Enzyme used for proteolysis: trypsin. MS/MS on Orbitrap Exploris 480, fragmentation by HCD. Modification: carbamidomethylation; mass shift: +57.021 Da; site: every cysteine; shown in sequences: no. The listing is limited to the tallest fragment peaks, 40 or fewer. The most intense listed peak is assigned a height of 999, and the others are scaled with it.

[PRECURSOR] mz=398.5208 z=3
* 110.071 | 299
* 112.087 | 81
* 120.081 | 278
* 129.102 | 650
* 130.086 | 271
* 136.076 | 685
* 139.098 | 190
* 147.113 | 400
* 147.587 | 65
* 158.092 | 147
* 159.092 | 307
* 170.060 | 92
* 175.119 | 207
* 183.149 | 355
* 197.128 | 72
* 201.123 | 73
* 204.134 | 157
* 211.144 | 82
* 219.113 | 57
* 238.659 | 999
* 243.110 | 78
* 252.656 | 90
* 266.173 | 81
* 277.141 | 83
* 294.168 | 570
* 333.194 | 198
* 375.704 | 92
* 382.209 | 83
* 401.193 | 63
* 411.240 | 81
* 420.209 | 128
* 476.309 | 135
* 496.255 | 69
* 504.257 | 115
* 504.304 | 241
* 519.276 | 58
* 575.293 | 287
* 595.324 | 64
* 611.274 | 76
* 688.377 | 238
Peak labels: immonium Y at 136.076, y1-H2O at 129.102, y1 at 147.113, immonium F at 120.081, y1-NH3 at 130.086, b3 at 333.194, y2 at 204.134, b3-H2O²⁺ at 158.092, y4 at 420.209, b4 at 496.255
Top candidate: KGFYDYSEGK (prob. 0.99)
Modifications: none
Elemental formula: C55H76N12O18
Error: +0.4 ppm
Share of listed intensity explained: 36%
Backbone bonds with an ion: 5 of 9
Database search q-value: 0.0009
Neutral mass: 1192.541 Da
Likely also present: RHPIIAGNWK, 3+, precursor 397.90. Ions: b2 at 294.168, y4 at 504.257, b4 at 504.304, y5 at 575.293, y6 at 688.377